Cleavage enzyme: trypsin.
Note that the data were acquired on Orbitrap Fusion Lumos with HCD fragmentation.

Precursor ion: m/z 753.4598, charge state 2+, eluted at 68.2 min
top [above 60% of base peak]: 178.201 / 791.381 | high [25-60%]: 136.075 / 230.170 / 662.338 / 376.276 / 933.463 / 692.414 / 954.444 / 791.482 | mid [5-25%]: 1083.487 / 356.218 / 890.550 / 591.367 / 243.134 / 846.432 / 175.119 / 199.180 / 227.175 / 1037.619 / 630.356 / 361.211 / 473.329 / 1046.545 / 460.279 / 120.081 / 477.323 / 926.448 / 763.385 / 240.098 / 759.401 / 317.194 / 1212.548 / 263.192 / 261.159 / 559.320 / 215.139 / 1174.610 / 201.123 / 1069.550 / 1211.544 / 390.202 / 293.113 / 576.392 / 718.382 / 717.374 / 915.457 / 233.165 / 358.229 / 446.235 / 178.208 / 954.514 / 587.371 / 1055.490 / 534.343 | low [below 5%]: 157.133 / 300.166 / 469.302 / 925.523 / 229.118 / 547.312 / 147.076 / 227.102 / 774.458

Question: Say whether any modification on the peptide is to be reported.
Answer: Yes, the peptide bears a TMT 6/10/11-plex tag on K11.

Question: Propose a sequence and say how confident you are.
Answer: ILELFVVTNTK(tmt)
Estimated confidence: almost certain
Not ruled out: none close

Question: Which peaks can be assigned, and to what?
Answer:
- 230.170: cleaved tag
- 376.276: y1
- 692.414: y4
- 791.482: y5
- 356.218: b3
- 890.550: y6
- 591.367: y3
- 199.180: a2
- 227.175: b2
- 1037.619: y7
- 120.081: Imm-F
- 477.323: y2
- 390.202: int. ELF
- 469.302: b4
- 774.458: y5-NH3